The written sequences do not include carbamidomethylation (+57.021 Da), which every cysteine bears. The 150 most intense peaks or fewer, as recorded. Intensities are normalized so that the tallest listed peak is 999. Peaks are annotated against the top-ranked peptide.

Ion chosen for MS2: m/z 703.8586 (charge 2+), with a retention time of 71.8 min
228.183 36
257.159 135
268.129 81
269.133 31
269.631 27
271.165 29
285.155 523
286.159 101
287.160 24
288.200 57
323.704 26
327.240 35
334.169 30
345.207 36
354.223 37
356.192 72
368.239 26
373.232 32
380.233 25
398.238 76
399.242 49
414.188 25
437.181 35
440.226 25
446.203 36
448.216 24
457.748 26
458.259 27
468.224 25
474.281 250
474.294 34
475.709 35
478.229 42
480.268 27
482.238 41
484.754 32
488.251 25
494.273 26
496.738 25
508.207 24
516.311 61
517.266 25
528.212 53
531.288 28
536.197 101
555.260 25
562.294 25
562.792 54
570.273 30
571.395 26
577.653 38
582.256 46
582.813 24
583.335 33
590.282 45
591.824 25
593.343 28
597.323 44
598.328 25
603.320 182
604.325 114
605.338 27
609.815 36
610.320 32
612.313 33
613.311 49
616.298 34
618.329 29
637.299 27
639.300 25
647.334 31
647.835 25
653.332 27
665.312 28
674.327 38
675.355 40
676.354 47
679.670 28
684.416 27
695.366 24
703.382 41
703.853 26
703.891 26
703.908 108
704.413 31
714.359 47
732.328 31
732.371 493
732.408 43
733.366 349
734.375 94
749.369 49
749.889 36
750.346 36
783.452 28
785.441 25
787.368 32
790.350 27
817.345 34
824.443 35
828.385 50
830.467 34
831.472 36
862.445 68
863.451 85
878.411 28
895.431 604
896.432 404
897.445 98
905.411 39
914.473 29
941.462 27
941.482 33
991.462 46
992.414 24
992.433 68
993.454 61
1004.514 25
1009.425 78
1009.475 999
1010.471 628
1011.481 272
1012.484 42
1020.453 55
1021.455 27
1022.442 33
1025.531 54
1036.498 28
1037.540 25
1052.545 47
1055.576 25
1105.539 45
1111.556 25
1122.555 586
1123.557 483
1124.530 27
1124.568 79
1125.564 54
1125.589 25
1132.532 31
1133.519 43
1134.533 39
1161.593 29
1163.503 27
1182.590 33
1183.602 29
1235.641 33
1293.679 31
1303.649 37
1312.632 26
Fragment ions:
| m/z | ion |
|---|---|
| 288.200 | y2+ |
| 474.281 | y3+ |
| 603.320 | y4+ |
| 732.371 | y5+ |
| 895.431 | y6+ |
| 448.216 | y6++ |
| 1009.475 | y7+ |
| 1122.555 | y8+ |
| 1235.641 | y9+ |
| 618.329 | y9++ |
| 285.155 | b3+ |
| 398.238 | b4+ |
| 675.355 | b6+ |
| 714.359 | y5-H2O+ |
| 878.411 | y6-NH3+ |
| 991.462 | y7-H2O+ |
| 992.433 | y7-NH3+ |
| 1105.539 | y8-NH3+ |
| 609.815 | y9-NH3++ |
| 268.129 | b3-NH3+ |
| 380.233 | b4-H2O+ |
| 494.273 | b5-H2O+ |
| 787.368 | b7-NH3+ |
| 257.159 | a3+ |
| 703.853 | prec++ |
| 536.197 | internal-NYEE |
| 269.133 | b3-NH3+ 13C |
| 286.159 | b3+ 13C |
| 287.160 | b3+ 13C2 |
| 604.325 | y4+ 13C |
| 610.320 | y9-NH3++ 13C |
| 896.432 | y6+ 13C |
| 1010.471 | y7+ 13C |
| 1011.481 | y7+ 13C2 |
| 1012.484 | y7+ 13C3 |
| 1123.557 | y8+ 13C |
| 1124.568 | y8+ 13C2 |
| 1125.564 | y8+ 13C3 |
Likeliest peptide: NGLINYEEWIR [99%]
Mods: none
Elemental formula: C64H95N17O19
Theoretical neutral mass: 1405.6990 Da
Share of listed intensity explained: 61%
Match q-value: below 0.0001
Stretches of unproven order: N1-G2, I10-R11

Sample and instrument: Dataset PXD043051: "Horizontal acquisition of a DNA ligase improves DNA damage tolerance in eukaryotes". The sample analysed here came from Adineta vaga. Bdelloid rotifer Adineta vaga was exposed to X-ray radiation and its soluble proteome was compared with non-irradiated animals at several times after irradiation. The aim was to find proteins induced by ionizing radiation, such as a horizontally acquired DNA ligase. The sample: material: whole animal soluble protein extract. Proteolysis was carried out with trypsin. Acquisition was done on timsTOF Pro.